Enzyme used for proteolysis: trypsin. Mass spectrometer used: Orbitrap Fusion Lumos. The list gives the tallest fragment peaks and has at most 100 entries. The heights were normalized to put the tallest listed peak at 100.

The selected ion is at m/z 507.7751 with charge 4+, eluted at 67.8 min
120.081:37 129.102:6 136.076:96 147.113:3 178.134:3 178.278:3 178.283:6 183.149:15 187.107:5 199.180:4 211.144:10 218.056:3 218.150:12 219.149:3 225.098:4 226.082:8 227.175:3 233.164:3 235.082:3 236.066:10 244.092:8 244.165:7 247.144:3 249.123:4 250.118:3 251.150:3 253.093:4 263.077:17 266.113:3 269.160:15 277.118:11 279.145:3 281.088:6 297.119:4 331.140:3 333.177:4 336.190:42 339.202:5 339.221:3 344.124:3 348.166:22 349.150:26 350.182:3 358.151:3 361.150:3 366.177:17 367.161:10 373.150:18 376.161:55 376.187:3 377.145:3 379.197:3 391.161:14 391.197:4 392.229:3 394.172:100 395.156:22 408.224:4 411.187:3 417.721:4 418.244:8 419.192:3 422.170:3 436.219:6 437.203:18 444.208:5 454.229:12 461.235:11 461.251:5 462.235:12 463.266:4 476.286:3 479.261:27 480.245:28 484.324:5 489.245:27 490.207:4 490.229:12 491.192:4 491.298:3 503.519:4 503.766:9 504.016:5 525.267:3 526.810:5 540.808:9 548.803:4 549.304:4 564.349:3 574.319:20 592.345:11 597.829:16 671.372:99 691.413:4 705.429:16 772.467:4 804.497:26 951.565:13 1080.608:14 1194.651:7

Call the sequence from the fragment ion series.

Precursor m/z 507.7751, charge 4+, neutral mass 2027.071 Da.

The y-ion series, read from the C-terminus, with a start of 19.018 (water plus a proton):
y1 147.113: +128.095 = K
y2 218.150: +71.037 = A
y3 333.177: +115.027 = D
y4 461.235: +128.058 = Q
y5 574.319: +113.084 = L/I
y6 671.372: +97.053 = P
The whole peptide (MH+) lies 1356.71 above the last y ion, matching unidentified residues

Series: b; read from: N-terminus; start: a proton (1.007):
b2 227.175: +226.168 = a mass that would fit L/I + L/I
b4 479.261: +252.086 = a gap, perhaps D + H
b5 592.345: +113.084 = L/I
b6 705.429: +113.084 = L/I
b7 804.497: +99.068 = V
b8 951.565: +147.068 = F
b9 1080.608: +129.043 = E
b10 1194.651: +114.043 = N

Between the cleavages of b 1194.651 and y 671.372, by the precursor mass: 163.06 = Y

Together the steps give [gap 226.168][gap 252.086]LLVFENYPLQDAK, with each open stretch written as its mass. Mass does not tell L from I, so L stands for either.

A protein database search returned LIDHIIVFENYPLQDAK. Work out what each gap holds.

226.168 = LI (calculated 226.168)
252.086 = DH (calculated 252.086)
Whole peptide: calculated 2027.073 Da, measured 2027.071.

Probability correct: 99%
Fragment ions: 120.08 (immonium F), 129.10 (y1-H2O), 136.08 (immonium Y), 147.11 (y1), 183.15 (internal PL-CO), 199.18 (a2), 211.14 (internal PL), 218.15 (y2), 219.15 (internal VF-CO), 225.10 (internal DH-CO), 226.08 (internal EN-H2O), 227.18 (b2), 244.09 (internal EN), 247.14 (internal VF), 249.12 (internal FE-CO), 251.15 (internal HI), 253.09 (internal DH), 277.12 (internal FE), 333.18 (y3), 336.19 (y6++), 339.20 (internal PLQ), 366.18 (internal IDH), 373.15 (internal FEN-H2O), 376.19 (internal VFE), 391.16 (internal FEN), 417.72 (y7++), 444.21 (y4-NH3), 454.23 (internal PLQD), 461.24 (y4), 461.25 (b4-H2O), 476.29 (b8++), 479.26 (b4), 490.23 (internal VFEN), 503.52 (p-NH3++++), 503.77 (p-NH3++++ M+1), 504.02 (p-NH3++++ M+2), 525.27 (internal PLQDA), 540.81 (b9++), 564.35 (a5), 574.32 (y5), 592.35 (b5), 597.83 (b10++), 671.37 (y6), 705.43 (b6), 804.50 (b7), 951.57 (b8), 1080.61 (b9), 1194.65 (b10)